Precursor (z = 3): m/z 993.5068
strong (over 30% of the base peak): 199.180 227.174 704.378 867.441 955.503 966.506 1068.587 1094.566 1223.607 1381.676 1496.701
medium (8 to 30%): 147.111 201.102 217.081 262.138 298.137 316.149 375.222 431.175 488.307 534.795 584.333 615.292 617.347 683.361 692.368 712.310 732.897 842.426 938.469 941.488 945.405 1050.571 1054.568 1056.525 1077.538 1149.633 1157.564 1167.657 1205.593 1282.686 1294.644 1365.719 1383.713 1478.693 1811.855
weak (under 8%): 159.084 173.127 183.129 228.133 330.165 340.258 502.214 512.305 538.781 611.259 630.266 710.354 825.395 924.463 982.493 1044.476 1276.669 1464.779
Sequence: LILGDSELNLVDTVDSAEQVYSELLDK
P(correct): 90%
Not ruled out: LILGDSENLLVDTVDSAEQVYSELLDK (prob. 10%)
Two adjacent residues could be the other way round.
Modifications: none
Error: -1.1 ppm
Matched intensity: 77%
Cleavages seen: 20 of 26
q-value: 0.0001
Assignments under the best match:
y1 147.111
a2 199.180
int SE 217.081
b2 227.174
int LN 228.133
y2 262.138
int VDT-H2O 298.137
int VDT 316.149
int SEL 330.165
b3 340.258
y3 375.222
int DTVD 431.175
y4 488.307
b5 512.305
y9-H2O^2+ 538.781
y5 617.347
y6 704.378
y7 867.441
b9-NH3 938.469
b9 955.503
y8 966.506
b10-H2O 1050.571
b10 1068.587
y9-NH3 1077.538
y9 1094.566
b11 1167.657
y10-H2O 1205.593
y10 1223.607
b12 1282.686
y11 1294.644
b13-H2O 1365.719
y12 1381.676
b14-H2O 1464.779
y13-H2O 1478.693
y13 1496.701
y16 1811.855

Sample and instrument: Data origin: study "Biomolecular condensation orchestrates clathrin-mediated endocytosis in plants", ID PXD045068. The sample originates from Arabidopsis thaliana. Conditions of this sample: strain: PSB-D; material: cell suspension culture. Proteins were subjected to digestion with trypsin. Measured on Q Exactive.